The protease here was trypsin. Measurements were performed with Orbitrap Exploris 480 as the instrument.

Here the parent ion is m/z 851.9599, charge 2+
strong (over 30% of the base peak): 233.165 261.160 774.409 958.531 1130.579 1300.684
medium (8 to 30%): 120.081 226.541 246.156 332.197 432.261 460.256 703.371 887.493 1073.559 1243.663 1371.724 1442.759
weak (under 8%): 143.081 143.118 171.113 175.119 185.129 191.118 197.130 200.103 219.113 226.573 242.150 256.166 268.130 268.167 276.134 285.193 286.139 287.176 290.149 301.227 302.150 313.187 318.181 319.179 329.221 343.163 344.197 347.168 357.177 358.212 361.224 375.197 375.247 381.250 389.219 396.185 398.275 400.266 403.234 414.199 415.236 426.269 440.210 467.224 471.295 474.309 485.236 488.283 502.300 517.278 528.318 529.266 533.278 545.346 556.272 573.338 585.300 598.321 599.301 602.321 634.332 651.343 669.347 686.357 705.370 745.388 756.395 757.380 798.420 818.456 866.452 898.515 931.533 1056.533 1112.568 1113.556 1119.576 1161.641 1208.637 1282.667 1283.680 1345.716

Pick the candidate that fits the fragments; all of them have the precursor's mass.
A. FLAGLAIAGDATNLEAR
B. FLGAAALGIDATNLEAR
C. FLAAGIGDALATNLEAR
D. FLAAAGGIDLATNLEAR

Select C (FLAAGIGDALATNLEAR).

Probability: 0.99
Peak labels: 120.081 Imm-F, 143.081 AA internal, 143.118 GI-CO internal, 171.113 GI internal, 175.119 y1, 185.129 LA internal, 200.103 AAG internal, 233.165 a2, 242.150 AGI internal, 246.156 y2, 256.166 LAA internal, 261.160 b2, 286.139 IGD internal, 313.187 LAAG internal, 332.197 b3, 343.163 GIGD internal, 357.177 NLE internal, 375.197 y3, 403.234 b4, 432.261 a5, 460.256 b5, 488.283 y4, 545.346 a6, 573.338 b6, 585.300 y5-NH3, 602.321 y5, 703.371 y6, 745.388 b8, 756.395 y7-H2O, 757.380 y7-NH3, 774.409 y7, 798.420 b9-H2O, 887.493 y8, 958.531 y9, 1056.533 y10-NH3, 1073.559 y10, 1112.568 y11-H2O, 1113.556 y11-NH3, 1130.579 y11, 1243.663 y12, 1282.667 y13-H2O, 1283.680 y13-H2O isotope, 1300.684 y13, 1371.724 y14, 1442.759 y15
Probable second peptide in the scan: FAGVSHPGLIGTAPSTELLATWTAR/3 at m/z 851.79, with 219.113 b2, 276.134 b3, 634.332 y5, 705.370 y6, 818.456 y7, 866.452 b9, 931.533 y8, 1208.637 b13, 1345.716 y12